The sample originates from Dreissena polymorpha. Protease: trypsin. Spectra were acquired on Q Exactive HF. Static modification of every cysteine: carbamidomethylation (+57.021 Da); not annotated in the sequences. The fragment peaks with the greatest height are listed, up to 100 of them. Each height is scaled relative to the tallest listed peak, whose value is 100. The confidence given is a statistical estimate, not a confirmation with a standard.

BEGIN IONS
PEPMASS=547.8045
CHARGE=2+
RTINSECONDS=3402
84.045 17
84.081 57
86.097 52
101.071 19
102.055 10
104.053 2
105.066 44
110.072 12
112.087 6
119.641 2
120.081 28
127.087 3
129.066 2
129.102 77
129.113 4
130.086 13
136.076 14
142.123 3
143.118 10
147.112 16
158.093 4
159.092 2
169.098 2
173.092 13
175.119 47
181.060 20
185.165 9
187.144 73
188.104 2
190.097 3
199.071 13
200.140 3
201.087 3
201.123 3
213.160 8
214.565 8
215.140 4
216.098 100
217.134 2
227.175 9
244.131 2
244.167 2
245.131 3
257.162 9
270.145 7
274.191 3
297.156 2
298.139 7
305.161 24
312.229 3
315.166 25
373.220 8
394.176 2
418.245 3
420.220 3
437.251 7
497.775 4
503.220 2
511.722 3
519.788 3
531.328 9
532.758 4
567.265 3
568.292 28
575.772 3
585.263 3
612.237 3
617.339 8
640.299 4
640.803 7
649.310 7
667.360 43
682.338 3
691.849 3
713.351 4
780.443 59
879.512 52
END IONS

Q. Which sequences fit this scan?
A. SQVLVMYVR
Confidence: firm

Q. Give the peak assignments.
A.
* 84.045 = Imm-Q-17
* 86.097 = Imm-L/I
* 101.071 = Imm-Q
* 104.053 = Imm-M
* 112.087 = Imm-R-17
* 129.113 = Imm-R
* 136.076 = Imm-Y
* 158.093 = y1-17
* 175.119 = y1
* 185.165 = VL-28 internal
* 188.104 = a2
* 199.071 = b2-17
* 213.160 = VL internal
* 216.098 = b2
* 257.162 = y2-17
* 297.156 = b3-18
* 298.139 = b3-17
* 312.229 = VLV internal
* 315.166 = b3
* 394.176 = VMY internal
* 420.220 = y3-17
* 437.251 = y3
* 568.292 = y4
* 667.360 = y5
* 780.443 = y6
* 879.512 = y7

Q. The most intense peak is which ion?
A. m/z 216.098 is due to b2, that is, the first 2 residues (SQ), charge 1+.

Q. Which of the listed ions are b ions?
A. b2 and b3.

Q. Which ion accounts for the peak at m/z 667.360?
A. m/z 667.360: y5, the last 5 residues (VMYVR), charge 1+.